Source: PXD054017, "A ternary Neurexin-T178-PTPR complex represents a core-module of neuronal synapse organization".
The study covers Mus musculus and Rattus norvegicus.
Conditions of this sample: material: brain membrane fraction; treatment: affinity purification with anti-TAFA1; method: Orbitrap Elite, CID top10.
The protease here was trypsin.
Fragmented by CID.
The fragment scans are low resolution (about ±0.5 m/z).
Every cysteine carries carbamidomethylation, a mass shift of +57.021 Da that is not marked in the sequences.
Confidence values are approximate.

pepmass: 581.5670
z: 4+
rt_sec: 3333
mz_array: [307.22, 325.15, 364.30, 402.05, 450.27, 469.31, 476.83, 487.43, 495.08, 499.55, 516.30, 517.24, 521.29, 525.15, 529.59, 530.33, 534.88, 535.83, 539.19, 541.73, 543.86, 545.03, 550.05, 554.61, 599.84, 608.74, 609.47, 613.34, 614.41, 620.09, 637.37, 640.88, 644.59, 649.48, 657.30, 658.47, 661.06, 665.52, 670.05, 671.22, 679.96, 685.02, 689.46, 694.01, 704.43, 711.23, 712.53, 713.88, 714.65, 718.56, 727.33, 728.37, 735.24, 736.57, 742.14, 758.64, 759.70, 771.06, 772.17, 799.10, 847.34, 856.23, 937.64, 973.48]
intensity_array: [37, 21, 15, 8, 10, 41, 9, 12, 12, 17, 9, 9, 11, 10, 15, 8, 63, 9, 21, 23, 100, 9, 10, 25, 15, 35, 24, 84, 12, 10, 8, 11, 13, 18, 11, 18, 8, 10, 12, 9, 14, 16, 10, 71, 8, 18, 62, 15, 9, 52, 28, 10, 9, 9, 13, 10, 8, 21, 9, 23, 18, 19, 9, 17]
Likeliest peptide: VAPEEHPVLLTEAPLNPK(fo)ANR [90%]
Mods: formylation on K18
Molecular formula: C103H167N29O32
Precursor error: +2.5 ppm
Matched intensity: 33%
Measured neutral mass: 2322.239 Da
Fragment ions:
y5^2 307.22
y8^2 469.31
y4 516.30
y5 613.34
y5 iso1 614.41
y11^2 620.09
b12^2 658.47
b13^2 694.01
y19^3 718.56
y6 727.33
y6 iso1 728.37
b15^2 799.10
b16^2 856.23
y8 937.64